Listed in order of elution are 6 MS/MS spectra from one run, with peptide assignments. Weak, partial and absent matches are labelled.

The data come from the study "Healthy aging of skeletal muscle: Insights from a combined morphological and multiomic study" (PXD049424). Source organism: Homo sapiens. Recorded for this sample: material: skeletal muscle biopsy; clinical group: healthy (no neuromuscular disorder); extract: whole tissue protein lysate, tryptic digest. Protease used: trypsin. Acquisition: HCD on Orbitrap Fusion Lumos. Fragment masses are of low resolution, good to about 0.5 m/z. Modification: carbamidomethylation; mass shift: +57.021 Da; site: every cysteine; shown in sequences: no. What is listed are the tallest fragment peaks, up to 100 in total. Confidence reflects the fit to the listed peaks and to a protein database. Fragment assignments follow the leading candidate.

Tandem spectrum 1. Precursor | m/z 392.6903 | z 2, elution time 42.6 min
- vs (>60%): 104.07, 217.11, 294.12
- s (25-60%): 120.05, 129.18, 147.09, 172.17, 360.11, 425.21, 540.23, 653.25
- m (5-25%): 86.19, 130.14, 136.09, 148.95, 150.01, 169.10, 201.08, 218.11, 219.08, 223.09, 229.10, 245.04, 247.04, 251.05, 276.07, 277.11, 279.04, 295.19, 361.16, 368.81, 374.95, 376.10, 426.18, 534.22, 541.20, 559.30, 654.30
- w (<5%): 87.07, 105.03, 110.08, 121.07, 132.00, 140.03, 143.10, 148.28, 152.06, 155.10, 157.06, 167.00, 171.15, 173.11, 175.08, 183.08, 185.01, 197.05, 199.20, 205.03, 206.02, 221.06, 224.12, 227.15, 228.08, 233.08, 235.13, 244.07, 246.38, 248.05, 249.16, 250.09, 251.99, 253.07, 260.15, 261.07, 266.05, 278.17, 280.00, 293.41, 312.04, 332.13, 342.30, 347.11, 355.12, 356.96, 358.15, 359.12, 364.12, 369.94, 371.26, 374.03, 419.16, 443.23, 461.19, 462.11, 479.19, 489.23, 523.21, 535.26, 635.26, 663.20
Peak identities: none
Call: no reliable match

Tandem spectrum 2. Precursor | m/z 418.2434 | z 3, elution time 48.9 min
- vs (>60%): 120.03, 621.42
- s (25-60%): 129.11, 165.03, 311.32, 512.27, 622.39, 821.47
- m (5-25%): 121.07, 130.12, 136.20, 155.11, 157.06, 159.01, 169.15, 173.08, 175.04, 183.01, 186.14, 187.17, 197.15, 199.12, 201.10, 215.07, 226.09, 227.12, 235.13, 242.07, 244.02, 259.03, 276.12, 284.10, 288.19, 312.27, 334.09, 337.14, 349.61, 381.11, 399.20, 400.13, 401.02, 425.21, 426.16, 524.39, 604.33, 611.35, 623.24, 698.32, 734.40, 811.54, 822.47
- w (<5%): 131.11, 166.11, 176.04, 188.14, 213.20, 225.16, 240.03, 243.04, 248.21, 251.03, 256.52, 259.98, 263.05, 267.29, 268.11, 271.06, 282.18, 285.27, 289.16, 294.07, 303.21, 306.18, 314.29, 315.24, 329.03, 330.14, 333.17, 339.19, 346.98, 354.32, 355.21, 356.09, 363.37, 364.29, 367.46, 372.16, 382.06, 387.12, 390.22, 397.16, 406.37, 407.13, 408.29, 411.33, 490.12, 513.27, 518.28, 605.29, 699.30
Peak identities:
y1 +R 175.04
y2 +L 288.19
y3 +H 425.21
y4 +V 524.39
y5 +P 621.42
y5²⁺ 311.32
y6 +L 734.40
y7 +S 821.47
b2 +FQ 276.12
b3 +G 333.17
y1-H2O 157.06
b2-NH3 259.03
imm. F 120.03
y3+i 426.16
y5+i 622.39
y7+i 822.47
Call: FQGVSLPVHLR, 99%
Cleavages seen: 9 of 10
Protein match: Large ribosomal subunit protein mL39 (MRPL39, Q9NYK5)
Order not fixed by the main ion series: F1-Q2

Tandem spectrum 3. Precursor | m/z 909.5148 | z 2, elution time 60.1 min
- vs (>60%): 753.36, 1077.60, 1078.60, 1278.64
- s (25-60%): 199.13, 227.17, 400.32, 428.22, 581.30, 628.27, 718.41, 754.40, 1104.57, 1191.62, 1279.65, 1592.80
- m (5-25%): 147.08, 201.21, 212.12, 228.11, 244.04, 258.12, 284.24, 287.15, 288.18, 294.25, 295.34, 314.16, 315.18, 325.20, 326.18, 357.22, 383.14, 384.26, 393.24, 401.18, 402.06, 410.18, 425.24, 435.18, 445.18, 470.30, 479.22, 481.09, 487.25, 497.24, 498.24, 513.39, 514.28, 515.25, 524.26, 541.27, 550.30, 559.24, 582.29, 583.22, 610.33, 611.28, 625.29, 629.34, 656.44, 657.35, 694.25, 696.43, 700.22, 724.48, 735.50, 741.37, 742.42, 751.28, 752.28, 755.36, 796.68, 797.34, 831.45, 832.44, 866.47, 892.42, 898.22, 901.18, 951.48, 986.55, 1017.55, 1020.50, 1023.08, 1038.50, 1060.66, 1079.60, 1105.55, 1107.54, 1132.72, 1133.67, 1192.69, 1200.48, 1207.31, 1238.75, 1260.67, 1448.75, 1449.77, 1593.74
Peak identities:
y1 +K 147.08
y5 445.18
y7 +GG 559.24
y8 +P 656.44
y9 +P 753.36
y10 +L 866.47
y12 +PN 1077.60
y17²⁺ 796.68
b2 +IL 227.17
b3 +S 314.16
b6 +AEN 628.27
b7 +I 741.37
y3-NH3 258.12
y5-NH3 428.22
y7-H2O 541.27
b6-H2O 610.33
b6-NH3 611.28
b7-NH3 724.48
a2 199.13
a4 357.22
b6+i 629.34
y9+i 754.40
y12+i 1078.60
Call: ILSAENIPNLPPGGGLAGK, 90%
Cleavages seen: 10 of 18
Protein match: Protein phosphatase 1B (PPM1B, O75688)
Order not fixed by the main ion series: A4-N6, P8-N9, G15-G18

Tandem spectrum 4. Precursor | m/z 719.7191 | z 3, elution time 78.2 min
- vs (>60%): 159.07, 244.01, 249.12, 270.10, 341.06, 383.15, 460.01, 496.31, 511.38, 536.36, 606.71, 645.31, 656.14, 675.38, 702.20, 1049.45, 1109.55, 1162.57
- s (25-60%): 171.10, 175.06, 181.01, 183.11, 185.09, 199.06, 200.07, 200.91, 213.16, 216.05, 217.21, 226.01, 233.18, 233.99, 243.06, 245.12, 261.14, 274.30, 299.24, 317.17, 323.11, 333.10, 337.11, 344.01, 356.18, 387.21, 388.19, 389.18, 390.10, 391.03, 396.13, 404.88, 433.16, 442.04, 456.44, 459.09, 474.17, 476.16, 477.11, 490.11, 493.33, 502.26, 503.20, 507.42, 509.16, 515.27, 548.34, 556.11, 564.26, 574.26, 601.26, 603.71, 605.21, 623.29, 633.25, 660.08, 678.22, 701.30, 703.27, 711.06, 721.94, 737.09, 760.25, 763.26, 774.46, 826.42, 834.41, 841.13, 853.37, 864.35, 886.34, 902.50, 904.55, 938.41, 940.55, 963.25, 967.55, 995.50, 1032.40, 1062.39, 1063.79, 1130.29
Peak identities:
y1 +R 175.06
y3 +AA 317.17
y5 +AD 503.20
y6 +A 574.26
y7 +A 645.31
y8 +D 760.25
b2 +AV 171.10
b3 +V 270.10
b4 +I 383.15
b5 +L 496.31
Call: AVVILVTDVSVDSVDAAADAAR, 95%
Cleavages seen: 10 of 21
Protein match: von Willebrand factor (VWF, P04275)
Order not fixed by the main ion series: A1-V2, V6-V14, A18-D19

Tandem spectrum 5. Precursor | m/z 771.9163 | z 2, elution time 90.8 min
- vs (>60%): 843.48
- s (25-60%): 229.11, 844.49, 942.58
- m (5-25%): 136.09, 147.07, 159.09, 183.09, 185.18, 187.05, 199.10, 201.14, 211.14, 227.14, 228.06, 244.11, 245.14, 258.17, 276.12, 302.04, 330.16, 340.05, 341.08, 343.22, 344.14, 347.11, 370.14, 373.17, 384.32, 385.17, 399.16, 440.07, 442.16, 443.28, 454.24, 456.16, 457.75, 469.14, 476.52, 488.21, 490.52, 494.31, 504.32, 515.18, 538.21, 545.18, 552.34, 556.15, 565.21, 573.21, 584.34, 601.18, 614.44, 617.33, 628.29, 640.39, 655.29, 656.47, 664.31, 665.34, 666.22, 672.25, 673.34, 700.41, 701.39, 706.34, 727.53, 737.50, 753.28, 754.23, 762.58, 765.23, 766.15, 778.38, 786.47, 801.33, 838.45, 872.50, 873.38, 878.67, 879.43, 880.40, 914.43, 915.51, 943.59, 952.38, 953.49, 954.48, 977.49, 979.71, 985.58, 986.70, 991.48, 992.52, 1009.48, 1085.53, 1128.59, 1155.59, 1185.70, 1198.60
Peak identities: none
Call: unidentified

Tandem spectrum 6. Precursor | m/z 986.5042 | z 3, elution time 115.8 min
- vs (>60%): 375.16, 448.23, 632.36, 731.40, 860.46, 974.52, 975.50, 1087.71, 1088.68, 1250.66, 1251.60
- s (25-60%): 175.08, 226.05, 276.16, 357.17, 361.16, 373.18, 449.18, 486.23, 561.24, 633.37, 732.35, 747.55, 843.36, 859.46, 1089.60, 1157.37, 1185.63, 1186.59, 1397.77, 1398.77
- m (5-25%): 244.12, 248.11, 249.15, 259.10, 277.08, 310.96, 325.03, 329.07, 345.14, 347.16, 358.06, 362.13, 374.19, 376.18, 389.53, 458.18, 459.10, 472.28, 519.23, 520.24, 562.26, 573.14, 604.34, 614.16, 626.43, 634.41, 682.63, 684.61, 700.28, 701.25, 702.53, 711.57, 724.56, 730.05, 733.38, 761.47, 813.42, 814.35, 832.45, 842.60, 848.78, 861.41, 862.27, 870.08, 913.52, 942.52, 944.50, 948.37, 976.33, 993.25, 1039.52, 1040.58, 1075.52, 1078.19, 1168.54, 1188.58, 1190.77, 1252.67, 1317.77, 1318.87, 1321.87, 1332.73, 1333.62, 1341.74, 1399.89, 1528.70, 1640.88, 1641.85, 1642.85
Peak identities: none
Call: unassigned